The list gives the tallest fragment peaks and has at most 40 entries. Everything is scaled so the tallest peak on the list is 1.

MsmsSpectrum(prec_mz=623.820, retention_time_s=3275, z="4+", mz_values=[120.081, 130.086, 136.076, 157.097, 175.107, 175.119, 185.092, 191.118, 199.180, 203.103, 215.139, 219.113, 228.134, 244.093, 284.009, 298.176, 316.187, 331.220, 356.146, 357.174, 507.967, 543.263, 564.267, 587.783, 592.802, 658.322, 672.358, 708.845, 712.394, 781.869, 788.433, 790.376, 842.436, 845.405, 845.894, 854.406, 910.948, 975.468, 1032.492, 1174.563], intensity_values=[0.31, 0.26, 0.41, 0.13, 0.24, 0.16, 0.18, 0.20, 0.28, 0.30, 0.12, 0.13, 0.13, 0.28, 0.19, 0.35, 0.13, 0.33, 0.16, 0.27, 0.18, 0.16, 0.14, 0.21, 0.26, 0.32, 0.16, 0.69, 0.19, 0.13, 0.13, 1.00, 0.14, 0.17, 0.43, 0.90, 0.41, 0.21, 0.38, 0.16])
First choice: TTIINEIQYTMVNHGMSIDRR
Probability: 90%
Molecular formula: C105H174N32O34S2
Monoisotopic mass: 2491.2312 Da
Intensity explained: 74%
Cleavages seen: 13 of 20
Taxon: Homo sapiens
Precursor neutral mass: 2491.251 Da
Residues whose order the peaks leave open: N13-D19
Identified fragments: 175.119: y1 | 331.220: y2 | 543.263: y9 2+ | 592.802: y10 2+ | 658.322: y11 2+ | 708.845: y12 2+ | 790.376: y13 2+ | 854.406: y14 2+ | 910.948: y15 2+ | 975.468: y16 2+ | 1032.492: y17 2+ | 203.103: b2 | 316.187: b3 | 672.358: b6 | 781.869: y13-NH3 2+ | 845.405: y14-H2O 2+ | 845.894: y14-NH3 2+ | 185.092: b2-H2O | 298.176: b3-H2O | 175.107: a2 | 215.139: internal TI | 228.134: internal IN | 244.093: internal NE | 357.174: internal INE | 136.076: Y immonium

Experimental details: Organism of origin: Homo sapiens. The peptides result from digestion with trypsin. Precursors were fragmented using HCD.